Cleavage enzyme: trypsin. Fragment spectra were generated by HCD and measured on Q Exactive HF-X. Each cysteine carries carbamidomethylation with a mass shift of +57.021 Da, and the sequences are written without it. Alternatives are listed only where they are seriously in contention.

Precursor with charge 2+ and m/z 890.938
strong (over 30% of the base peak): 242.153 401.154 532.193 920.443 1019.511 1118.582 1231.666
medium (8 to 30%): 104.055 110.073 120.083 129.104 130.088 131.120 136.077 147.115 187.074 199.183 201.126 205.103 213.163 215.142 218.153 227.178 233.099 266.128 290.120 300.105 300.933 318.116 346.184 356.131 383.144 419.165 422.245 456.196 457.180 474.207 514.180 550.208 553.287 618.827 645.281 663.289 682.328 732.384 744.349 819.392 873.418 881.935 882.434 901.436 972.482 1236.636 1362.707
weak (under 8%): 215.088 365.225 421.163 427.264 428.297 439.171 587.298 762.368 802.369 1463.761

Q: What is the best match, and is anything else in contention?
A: EGMTMIVVTHEMGFAK - very strong, 99%

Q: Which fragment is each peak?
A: {"y1 +K": 147.115, "y2 +A": 218.153, "y3 +F": 365.225, "y4 +G": 422.245, "y5 +M": 553.287, "y6 +E": 682.328, "y7 +H": 819.392, "y8 +T": 920.443, "y9 +V": 1019.511, "y10 +V": 1118.582, "y11 +I": 1231.666, "y12 +M": 1362.707, "y13 +T": 1463.761, "y13^2": 732.384, "b2 +EG": 187.074, "b3 +M": 318.116, "b4 +T": 419.165, "b5 +M": 550.208, "b6 +I": 663.289, "b7 +V": 762.368, "y1-H2O": 129.104, "y1-NH3": 130.088, "y2-NH3": 201.126, "y7-NH3": 802.369, "b3-H2O": 300.105, "b4-H2O": 401.154, "b5-H2O": 532.193, "b6-H2O": 645.281, "b7-H2O": 744.349, "a3": 290.120, "precursor-H2O^2": 881.935, "internal-MT-CO": 205.103, "internal-IV": 213.163, "internal-MT-H2O": 215.088, "internal-MT": 233.099, "internal-TMI": 346.184, "internal-GMTM": 421.163, "imm. M": 104.055, "imm. H": 110.073, "imm. F": 120.083, "precursor-H2O^2 isotope": 882.434}

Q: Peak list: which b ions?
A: b2, b3, b4, b5, b6 and b7.

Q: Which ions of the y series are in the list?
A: y1, y2, y3, y4, y5, y6, y7, y8, y9, y10, y11, y12 and y13.

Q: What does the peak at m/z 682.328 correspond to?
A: m/z 682.328 is labelled y6, which refers to the last 6 residues (EMGFAK), charge 1+.